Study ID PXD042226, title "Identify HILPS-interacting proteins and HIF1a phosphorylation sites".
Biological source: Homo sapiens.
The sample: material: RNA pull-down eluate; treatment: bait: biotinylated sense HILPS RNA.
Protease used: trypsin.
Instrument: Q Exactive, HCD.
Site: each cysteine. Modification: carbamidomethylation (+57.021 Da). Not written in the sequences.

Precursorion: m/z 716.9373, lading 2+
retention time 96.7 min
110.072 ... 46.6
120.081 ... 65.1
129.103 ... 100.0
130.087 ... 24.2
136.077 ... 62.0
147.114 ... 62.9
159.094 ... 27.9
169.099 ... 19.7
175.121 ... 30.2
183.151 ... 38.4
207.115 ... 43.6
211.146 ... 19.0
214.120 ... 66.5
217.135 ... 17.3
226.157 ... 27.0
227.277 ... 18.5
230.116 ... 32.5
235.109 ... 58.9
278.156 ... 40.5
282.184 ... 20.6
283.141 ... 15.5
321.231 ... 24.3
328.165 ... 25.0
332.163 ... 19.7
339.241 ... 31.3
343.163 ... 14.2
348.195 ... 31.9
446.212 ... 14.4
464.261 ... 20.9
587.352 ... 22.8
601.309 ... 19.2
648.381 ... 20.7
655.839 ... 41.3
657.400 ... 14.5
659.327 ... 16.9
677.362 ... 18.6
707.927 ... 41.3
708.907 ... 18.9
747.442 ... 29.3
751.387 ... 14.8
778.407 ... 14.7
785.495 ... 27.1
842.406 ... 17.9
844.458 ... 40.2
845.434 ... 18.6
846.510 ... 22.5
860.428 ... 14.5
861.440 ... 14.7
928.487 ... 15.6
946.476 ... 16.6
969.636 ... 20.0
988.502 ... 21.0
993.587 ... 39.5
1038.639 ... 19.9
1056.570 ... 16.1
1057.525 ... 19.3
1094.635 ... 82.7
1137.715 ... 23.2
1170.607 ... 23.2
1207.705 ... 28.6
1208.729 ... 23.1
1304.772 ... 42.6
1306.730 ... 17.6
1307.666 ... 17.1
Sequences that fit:
#1 KPITFVVLASVMK [0.99]
Modified residues: none | Chemical formula: C68H117N15O16S | Calculated mass: 1431.8523 Da | Precursor error: +5.4 ppm | Matched intensity: 45% | Bond coverage: 10 of 12 | Protein match: RNA N(6)-adenosine-methyltransferase METTL16 (METTL16, Q86W50) | Protein positions: 310-322 | Protein's organism: Homo sapiens | Neutral mass: 1431.860 Da
Explained peaks: 147.114 -> y1, 278.156 -> y2, 464.261 -> y4, 648.381 -> y6, 747.442 -> y7, 846.510 -> y8, 993.587 -> y9, 1094.635 -> y10, 1207.705 -> y11, 1304.772 -> y12, 226.157 -> b2, 339.241 -> b3, 587.352 -> b5, 785.495 -> b7, 129.103 -> y1-H2O, 130.087 -> y1-NH3, 321.231 -> b3-H2O, 1038.639 -> b10-H2O, 1137.715 -> b11-H2O, 707.927 -> p-H2O++, 348.195 -> int. TFV, 657.400 -> int. PITFVV, 120.081 -> immonium F